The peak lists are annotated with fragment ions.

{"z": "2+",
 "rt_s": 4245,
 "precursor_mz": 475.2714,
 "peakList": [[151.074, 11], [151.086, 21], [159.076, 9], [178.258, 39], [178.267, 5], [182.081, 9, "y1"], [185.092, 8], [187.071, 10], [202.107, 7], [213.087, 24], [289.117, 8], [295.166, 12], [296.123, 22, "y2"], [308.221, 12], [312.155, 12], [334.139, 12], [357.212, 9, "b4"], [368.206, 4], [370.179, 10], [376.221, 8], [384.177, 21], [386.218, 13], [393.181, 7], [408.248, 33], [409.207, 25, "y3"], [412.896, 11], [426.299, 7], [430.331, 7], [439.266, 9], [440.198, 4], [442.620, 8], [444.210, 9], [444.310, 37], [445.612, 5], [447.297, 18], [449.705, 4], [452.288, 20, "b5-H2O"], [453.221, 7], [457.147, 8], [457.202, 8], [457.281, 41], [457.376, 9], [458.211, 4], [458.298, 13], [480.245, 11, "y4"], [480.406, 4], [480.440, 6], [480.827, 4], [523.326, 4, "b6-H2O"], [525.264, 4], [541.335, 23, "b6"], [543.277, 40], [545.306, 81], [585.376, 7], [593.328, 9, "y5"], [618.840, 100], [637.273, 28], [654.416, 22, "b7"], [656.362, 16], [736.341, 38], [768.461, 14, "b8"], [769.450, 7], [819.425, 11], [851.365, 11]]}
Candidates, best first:
1. ALATLALNY	99%
Mods: none; Elemental formula: C44H72N10O13; Error: +0.2 ppm; From protein: Phospholipase A-2-activating protein (PLAA, Q9Y263); Residues: 701-709; Organism: Homo sapiens; Neutral mass: 948.528 Da; Order not fixed by the main ion series: A1-T4

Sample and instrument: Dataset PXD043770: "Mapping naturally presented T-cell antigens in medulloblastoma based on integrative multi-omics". organism=Homo sapiens. Sample conditions: material: brain tumor tissue; clinical group: medulloblastoma; extract: HLA class I immunoprecipitation (W6/32). The peptides under study were measured in the absence of a protease digestion step. The measurements used Orbitrap Fusion Lumos as the mass spectrometer and CID for fragmentation.